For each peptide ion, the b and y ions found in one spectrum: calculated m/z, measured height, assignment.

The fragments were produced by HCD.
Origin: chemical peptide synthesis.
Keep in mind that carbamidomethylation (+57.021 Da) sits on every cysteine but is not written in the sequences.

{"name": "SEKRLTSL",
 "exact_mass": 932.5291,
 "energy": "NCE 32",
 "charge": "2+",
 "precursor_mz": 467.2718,
 "data": {"132.1019": [0.50, "y1+"], "217.0819": [0.37, "b2+"], "219.1339": [0.52, "y2+"], "320.1816": [0.06, "y3+"], "358.2085": [0.19, "b6++"], "359.2345": [0.31, "y6++"], "401.7245": [0.15, "b7++"], "423.7558": [0.17, "y7++"], "501.2780": [0.20, "b4+"], "589.3668": [0.34, "y5+"], "614.3621": [0.13, "b5+"], "715.4097": [0.33, "b6+"], "717.4617": [1.00, "y6+"], "802.4418": [0.14, "b7+"], "846.5043": [0.08, "y7+"]}}

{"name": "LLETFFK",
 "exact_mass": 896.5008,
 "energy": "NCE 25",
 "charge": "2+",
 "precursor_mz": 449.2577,
 "data": {"147.1128": [0.03, "y1+"], "227.1754": [0.29, "b2+"], "294.1812": [0.08, "y2+"], "356.2180": [0.02, "b3+"], "392.7156": [0.03, "y6++"], "441.2496": [0.05, "y3+"], "542.2973": [0.14, "y4+"], "671.3399": [1.00, "y5+"], "784.4240": [0.37, "y6+"]}}

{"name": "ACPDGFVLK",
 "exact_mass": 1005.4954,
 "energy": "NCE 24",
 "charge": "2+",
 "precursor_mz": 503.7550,
 "data": {"232.0750": [0.46, "b2+"], "388.2211": [0.22, "y7++"], "468.2364": [0.06, "y8++"], "563.3552": [0.04, "y5+"], "678.3821": [0.02, "y6+"], "775.4349": [1.00, "y7+"]}}

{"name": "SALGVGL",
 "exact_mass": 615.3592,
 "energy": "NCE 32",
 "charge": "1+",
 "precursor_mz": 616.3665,
 "data": {"132.1019": [0.04, "y1+"], "159.0764": [0.10, "b2+"], "189.1234": [0.36, "y2+"], "272.1605": [0.23, "b3+"], "288.1918": [0.11, "y3+"], "329.1819": [1.00, "b4+"], "345.2133": [0.11, "y4+"], "428.2504": [0.25, "b5+"], "458.2973": [0.12, "y5+"], "485.2718": [0.05, "b6+"]}}

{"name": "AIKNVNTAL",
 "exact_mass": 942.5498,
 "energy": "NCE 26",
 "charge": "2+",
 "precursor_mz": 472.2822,
 "data": {"132.1019": [0.78, "y1+"], "185.1284": [0.45, "b2+"], "203.1390": [0.55, "y2+"], "304.1867": [0.09, "y3+"], "313.2234": [0.04, "b3+"], "320.6925": [0.20, "b6++"], "371.2163": [0.76, "b7++"], "406.7349": [0.12, "b8++"], "418.2296": [0.04, "y4+"], "427.2664": [0.07, "b4+"], "526.3348": [0.21, "b5+"], "631.3409": [0.11, "y6+"], "640.3777": [0.46, "b6+"], "741.4254": [1.00, "b7+"], "759.4359": [0.94, "y7+"], "812.4625": [0.46, "b8+"], "872.5200": [0.03, "y8+"]}}

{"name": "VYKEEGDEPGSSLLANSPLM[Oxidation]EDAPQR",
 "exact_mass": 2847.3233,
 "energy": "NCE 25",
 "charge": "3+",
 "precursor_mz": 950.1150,
 "data": {"175.1190": [0.07, "y1+"], "263.1390": [0.03, "b2+"], "303.1775": [0.01, "y2+"], "358.1721": [0.03, "y6++"], "391.2340": [0.03, "b3+"], "400.2303": [0.52, "y3+"], "431.6898": [0.01, "y7++"], "471.2674": [0.29, "y4+"], "520.2766": [0.05, "b4+"], "536.7582": [0.79, "y9++"], "580.2742": [0.32, "y10++"], "586.2944": [0.12, "y5+"], "596.2618": [0.01, "b11++"], "637.2957": [0.13, "y11++"], "639.7779": [0.05, "b12++"], "649.3192": [0.09, "b5+"], "672.8143": [0.15, "y12++"], "696.3199": [0.13, "b13++"], "706.3406": [0.03, "b6+"], "715.3369": [0.19, "y6+"], "729.3563": [0.11, "y13++"], "752.8619": [0.21, "b14++"], "785.8983": [0.03, "y14++"], "788.3805": [0.23, "b15++"], "821.3676": [0.12, "b7+"], "829.4143": [0.03, "y15++"], "845.4020": [0.13, "b16++"], "862.3723": [0.17, "y7+"], "888.9180": [0.43, "b17++"], "949.9675": [0.91, "y18++"], "975.4564": [0.07, "y8+"], "993.9864": [0.03, "b19++"], "1014.4888": [0.03, "y19++"], "1047.4629": [0.01, "b9+"], "1067.5040": [0.03, "b20++"], "1072.5092": [1.00, "y9+"], "1100.5129": [0.03, "y21++"], "1104.4844": [0.03, "b10+"], "1132.0254": [0.01, "b21++"], "1159.5413": [0.33, "y10+"], "1189.5388": [0.03, "b22++"], "1191.5165": [0.04, "b11+"], "1225.0574": [0.05, "b23++"], "1273.5841": [0.44, "y11+"], "1278.5485": [0.05, "b12+"], "1293.6030": [0.01, "y24++"], "1344.6212": [0.29, "y12+"], "1391.6326": [0.13, "b13+"], "1457.7053": [0.09, "y13+"], "1504.7166": [0.11, "b14+"], "1575.7537": [0.11, "b15+"], "1689.7966": [0.07, "b16+"], "1776.8286": [0.08, "b17+"]}}